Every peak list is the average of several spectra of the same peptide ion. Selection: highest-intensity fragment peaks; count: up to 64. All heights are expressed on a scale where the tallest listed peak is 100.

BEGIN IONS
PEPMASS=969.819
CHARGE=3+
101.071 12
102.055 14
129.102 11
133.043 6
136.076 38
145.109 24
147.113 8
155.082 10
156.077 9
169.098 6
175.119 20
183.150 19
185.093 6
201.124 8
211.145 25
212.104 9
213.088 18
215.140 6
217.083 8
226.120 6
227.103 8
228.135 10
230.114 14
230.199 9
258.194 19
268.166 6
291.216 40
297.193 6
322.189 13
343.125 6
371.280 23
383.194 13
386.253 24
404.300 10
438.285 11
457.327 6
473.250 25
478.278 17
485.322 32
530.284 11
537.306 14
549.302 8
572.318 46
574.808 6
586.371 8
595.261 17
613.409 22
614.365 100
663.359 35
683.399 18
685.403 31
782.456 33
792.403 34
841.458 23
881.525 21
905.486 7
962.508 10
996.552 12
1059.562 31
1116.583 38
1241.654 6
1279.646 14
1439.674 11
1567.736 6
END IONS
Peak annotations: y(1) 175.119; y(2) 322.189; y(4) 478.278; y(6) 663.359; y(7) 792.403; y(8) 905.486; y(9) 962.508; y(10) 1059.562; y(10)^2 530.284; y(11) 1116.583; y(12) 1279.646; y(13) 1439.674; y(14) 1567.736; b(1) 258.194; b(2) 386.253; b(3) 485.322; b(4) 614.365; b(6) 782.456; b(7) 881.525; b(8) 996.552; b(11) 1241.654; y(9)-NH3^2 473.250; a(1) 230.199; a(3) 457.327; a(4) 586.371; int. GP 155.082; int. PA 169.098; int. GPG 212.104; int. DT 217.083; int. EP 227.103; int. QV 228.135; int. PAV 268.166; int. PAVD 383.194; imm. Q 101.071; imm. E 102.055; imm. C(cam) 133.043; imm. Y 136.076; tag ion 145.109
ID: (itraq4)-LQVEPAVDTSGVQC(cam)YGPGIEGQGVFR
Confidence in the match: 0.99
Mods: an iTRAQ 4-plex tag on the N-terminus and carbamidomethylation on C14; Calculated monoisotopic mass: 2906.4354 Da; Bond coverage: 20 of 25; Order not fixed by the main ion series: P5-A6, T9-G11, G21-Q22, G23-V24

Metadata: Sample organism: Plasmodium falciparum. Fragmentation | HCD.